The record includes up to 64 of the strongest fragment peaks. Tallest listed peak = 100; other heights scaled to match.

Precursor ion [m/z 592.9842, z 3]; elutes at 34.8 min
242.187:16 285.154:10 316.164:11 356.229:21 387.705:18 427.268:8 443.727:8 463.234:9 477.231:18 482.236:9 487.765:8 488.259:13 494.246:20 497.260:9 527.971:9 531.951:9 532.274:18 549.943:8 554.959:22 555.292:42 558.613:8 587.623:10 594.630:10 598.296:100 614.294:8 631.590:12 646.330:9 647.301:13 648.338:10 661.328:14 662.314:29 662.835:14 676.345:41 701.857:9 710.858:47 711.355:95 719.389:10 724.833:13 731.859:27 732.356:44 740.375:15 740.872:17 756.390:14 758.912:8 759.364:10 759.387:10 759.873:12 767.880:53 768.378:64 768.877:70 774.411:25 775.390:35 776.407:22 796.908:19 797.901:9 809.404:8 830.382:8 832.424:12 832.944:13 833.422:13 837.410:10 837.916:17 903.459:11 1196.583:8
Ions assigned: 598.296 (y11++) | 732.356 (y14-NH3++ M+1) | 676.345 (b13++) | 731.859 (y14-NH3++) | 796.908 (y15++) | 387.705 (y7-NH3++) | 740.872 (y14++ M+1) | 740.375 (y14++) | 832.424 (y16++)
Assignment: IAIQGVPGSYHDIAAHK
How sure: highly likely
Modifications: none | Chemical formula: C80H125N23O23 | Theoretical neutral mass: 1775.9319 Da | Bond coverage: 5 of 16 | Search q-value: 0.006 | Stretches of unproven order: Q4-V6, P7-I13, A14-K17

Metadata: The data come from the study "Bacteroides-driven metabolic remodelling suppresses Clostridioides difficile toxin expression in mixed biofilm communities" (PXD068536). The sample was sourced from Phocaeicola dorei CL02T00C15. Recorded for this sample: strain: CL02T00C15; medium: SAB+ broth. The protein sample was treated with trypsin for digestion. Mass spectrometer used: timsTOF Pro.